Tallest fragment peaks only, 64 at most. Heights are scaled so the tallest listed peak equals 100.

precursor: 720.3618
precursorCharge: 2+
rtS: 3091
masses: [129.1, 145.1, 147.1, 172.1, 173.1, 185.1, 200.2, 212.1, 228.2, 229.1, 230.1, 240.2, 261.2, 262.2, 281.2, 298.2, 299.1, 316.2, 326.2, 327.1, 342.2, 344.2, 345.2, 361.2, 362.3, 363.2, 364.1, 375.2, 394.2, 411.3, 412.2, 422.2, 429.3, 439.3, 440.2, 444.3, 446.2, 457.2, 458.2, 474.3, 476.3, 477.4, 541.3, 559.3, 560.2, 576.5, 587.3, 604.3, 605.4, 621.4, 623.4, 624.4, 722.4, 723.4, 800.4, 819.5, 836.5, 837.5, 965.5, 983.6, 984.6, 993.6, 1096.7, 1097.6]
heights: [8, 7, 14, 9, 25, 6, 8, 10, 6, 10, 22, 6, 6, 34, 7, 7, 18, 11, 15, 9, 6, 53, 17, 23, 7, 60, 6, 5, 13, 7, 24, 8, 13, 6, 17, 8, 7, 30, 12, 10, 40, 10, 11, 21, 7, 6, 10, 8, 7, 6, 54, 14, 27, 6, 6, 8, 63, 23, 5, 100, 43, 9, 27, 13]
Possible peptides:
1. DGGNLFNVFLTDK [0.99]
Modified residues: none
Formula: C65H98N16O21
Explained intensity: 72%
Bond coverage: 11 of 12
Source protein: Cell shape-determining protein MreC (Ccel_2562, B8I6P8)
Organism: Ruminiclostridium cellulolyticum
Explained peaks: y1 (147.1), y2 (262.2), y3 (363.2), y4 (476.3), y5 (623.4), y6 (722.4), y7 (836.5), y8 (983.6), y9 (1096.7), b2 (173.1), b3 (230.1), b4 (344.2), b5 (457.2), b6 (604.3), y1-H2O (129.1), y8-H2O (965.5), b3-H2O (212.1), b4-H2O (326.2), b5-H2O (439.3), b5-NH3 (440.2), b6-NH3 (587.3), b8-NH3 (800.4), a2 (145.1), a4 (316.2), a5 (429.3), y3 iso1 (364.1), b5 iso1 (458.2), y4 iso1 (477.4), y5 iso1 (624.4), y6 iso1 (723.4), y7 iso1 (837.5), y8 iso1 (984.6), y9 iso1 (1097.6)

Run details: Recorded for this sample: organism: Ruminiclostridium cellulolyticum + Desulfovibrio vulgaris + Methanospirillum hungatei + Methanosaeta concilii; strain: H10 + Hildenborough + JF-1 + GP6; material: cells (quad-culture cell pellet); medium: modified VM medium with 10 g/L cellulose. The protease used was trypsin. Tandem mass spectra were obtained on LTQ Orbitrap Elite by means of HCD fragmentation. Fragments were measured at unit resolution, so match them within 0.5 m/z.